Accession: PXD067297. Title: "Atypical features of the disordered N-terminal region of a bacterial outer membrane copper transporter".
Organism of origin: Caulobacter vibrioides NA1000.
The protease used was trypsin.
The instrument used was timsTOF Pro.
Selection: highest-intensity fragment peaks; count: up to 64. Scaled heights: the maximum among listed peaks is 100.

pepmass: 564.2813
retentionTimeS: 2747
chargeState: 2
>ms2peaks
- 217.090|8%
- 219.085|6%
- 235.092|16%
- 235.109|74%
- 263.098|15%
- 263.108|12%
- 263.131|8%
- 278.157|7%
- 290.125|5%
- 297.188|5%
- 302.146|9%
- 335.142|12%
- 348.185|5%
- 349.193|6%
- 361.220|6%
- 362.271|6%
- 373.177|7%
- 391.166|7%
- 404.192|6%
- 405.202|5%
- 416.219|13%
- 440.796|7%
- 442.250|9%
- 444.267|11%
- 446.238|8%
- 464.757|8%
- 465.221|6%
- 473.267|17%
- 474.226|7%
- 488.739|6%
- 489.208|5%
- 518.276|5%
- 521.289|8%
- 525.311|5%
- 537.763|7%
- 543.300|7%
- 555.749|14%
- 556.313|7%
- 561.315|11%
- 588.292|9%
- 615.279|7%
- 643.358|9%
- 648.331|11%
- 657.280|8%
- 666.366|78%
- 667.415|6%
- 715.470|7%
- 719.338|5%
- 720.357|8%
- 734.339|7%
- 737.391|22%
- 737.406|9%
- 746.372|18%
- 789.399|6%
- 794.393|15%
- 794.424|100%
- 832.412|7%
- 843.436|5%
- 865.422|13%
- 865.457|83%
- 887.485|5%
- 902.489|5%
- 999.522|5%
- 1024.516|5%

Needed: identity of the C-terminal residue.
Lysine, symbol K.

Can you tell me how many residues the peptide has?
A total of 11 residues.

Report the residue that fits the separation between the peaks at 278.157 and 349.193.
Gap: 71.036 | Match: alanine (A) | Residue mass: 71.037

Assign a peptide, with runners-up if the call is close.
DFAGAFGLAMK (0.99)

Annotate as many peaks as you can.
794.424 (y8), 865.457 (y9), 666.366 (y6), 235.109 (a2), 263.098 (b2), 444.267 (y4-H2O), 737.406 (y7), 278.157 (y2), 391.166 (b4), 832.412 (b9-H2O), 349.193 (y3)

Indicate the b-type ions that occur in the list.
b2 and b4.